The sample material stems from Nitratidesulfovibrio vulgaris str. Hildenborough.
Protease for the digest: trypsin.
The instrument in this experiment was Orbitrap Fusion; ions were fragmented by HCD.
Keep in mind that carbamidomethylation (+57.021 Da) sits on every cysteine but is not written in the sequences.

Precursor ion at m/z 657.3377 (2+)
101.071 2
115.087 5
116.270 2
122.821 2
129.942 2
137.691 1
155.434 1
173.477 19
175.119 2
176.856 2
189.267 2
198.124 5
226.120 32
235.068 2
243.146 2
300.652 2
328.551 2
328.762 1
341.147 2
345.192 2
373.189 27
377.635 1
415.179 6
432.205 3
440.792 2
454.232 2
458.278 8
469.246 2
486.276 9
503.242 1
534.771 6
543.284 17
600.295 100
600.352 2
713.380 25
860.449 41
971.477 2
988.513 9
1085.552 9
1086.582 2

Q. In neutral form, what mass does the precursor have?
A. Multiplying (m/z − 1.00728) by 2 gives a neutral mass of 1312.661 Da.

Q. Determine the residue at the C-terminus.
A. Arginine, written R.

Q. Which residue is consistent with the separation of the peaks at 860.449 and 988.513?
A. The match is glutamine (Q): gap 128.064, residue mass 128.059.

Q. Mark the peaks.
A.
- 101.071: imm. Q
- 175.119: y1
- 198.124: int PQ-28
- 226.120: int PQ
- 300.652: y5^2+
- 341.147: int DPQ
- 373.189: int PQF
- 415.179: y3-17
- 432.205: y3
- 454.232: b4
- 486.276: int PQFL
- 503.242: y4
- 534.771: y9-17^2+
- 543.284: y9^2+
- 600.295: y5
- 713.380: y6
- 860.449: y7
- 971.477: y8-17
- 988.513: y8
- 1085.552: y9

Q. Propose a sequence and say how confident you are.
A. LDPQFLPAPCR
How sure: secure, 99%

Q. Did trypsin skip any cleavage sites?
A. None present.

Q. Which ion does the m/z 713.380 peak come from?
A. The ion observed at m/z 713.380 is y6. It represents the last 6 residues (LPAPCR), charge 1+.

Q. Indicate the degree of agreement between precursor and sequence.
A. The computed m/z is 657.3372; the error is therefore +0.8 ppm.